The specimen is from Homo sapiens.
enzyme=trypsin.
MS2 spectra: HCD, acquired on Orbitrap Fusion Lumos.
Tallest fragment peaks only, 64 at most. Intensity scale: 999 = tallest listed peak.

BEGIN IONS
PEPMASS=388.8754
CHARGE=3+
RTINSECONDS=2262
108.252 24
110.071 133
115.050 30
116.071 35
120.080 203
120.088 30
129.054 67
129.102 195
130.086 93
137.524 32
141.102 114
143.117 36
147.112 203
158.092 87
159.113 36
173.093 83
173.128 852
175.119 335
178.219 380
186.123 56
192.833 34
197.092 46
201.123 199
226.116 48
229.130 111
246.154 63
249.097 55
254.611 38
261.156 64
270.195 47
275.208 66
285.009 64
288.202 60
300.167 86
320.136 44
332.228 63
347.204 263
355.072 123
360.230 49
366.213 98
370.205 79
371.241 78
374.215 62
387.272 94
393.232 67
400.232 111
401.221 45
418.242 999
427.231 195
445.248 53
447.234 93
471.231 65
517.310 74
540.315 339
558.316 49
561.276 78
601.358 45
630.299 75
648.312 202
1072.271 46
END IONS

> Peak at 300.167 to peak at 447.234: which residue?
The match is phenylalanine (F): gap 147.067, residue mass 147.068.

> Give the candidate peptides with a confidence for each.
K[+114.0429]GFNSVATAR, 99%

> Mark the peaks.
[(120.080, "immonium F"), (158.092, "y1-NH3"), (175.119, "y1"), (229.130, "y2-NH3"), (246.154, "y2"), (300.167, "b2"), (347.204, "y3"), (400.232, "y4-H2O"), (418.242, "y4"), (447.234, "b3"), (517.310, "y5"), (561.276, "b4"), (630.299, "b5-H2O"), (648.312, "b5")]

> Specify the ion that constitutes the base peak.
Assignment for m/z 418.242: y4, i.e. the last 4 residues (ATAR), charge 1+.

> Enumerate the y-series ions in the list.
y1, y2, y3, y4 and y5.

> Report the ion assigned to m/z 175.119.
Peak m/z 175.119 -> y1: the last residue (R), charge 1+.

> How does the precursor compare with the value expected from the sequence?
The theoretical value, m/z 388.8755, yields a relative error of -0.3 ppm.